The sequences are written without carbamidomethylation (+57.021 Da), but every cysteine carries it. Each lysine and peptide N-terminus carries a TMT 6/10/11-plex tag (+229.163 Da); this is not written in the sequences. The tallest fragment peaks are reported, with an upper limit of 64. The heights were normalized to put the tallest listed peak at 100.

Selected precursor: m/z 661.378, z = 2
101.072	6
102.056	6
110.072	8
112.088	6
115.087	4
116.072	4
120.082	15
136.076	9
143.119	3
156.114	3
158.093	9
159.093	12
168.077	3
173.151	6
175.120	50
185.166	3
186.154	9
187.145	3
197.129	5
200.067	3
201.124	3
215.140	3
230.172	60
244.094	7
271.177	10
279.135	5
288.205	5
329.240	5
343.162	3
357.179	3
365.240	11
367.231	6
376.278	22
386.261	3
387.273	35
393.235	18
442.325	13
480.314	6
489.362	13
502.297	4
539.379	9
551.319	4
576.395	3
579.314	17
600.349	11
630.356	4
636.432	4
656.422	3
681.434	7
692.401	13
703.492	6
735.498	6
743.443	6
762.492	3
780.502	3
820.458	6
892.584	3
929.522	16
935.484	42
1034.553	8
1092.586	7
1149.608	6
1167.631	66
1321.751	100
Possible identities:
  YWLQDVLR | 99%
Modifications: only the fixed ones
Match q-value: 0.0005
Protein: Beta-hexosaminidase (nagZ, Q0K8N8)
Position in protein: 239-246
Observed mass: 1320.741 Da
Order not fixed by the main ion series: none
Identified fragments:
Q immonium: 101.07
R-NH3 immonium: 112.09
Y immonium: 136.08
y1-NH3: 158.09
W immonium: 159.09
y1: 175.12
cleaved tag: 230.17
y2-NH3: 271.18
y2: 288.21
internal QDV: 343.16
internal LQD: 357.18
a1: 365.24
y3: 387.27
b1: 393.24
y4: 502.30
a2: 551.32
b2: 579.31
y5: 630.36
b3: 692.40
y6: 743.44
b4: 820.46
y7: 929.52
b5: 935.48
b6: 1034.55
precursor: 1321.75

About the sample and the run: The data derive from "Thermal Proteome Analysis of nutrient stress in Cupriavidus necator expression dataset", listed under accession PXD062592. Origin (species): Cupriavidus necator H16. Experimental condition: strain: H16; material: cells. Proteins were cut into peptides with trypsin. Tandem mass spectra were obtained on Q Exactive. Note that fragments of known charge are reported as if singly charged.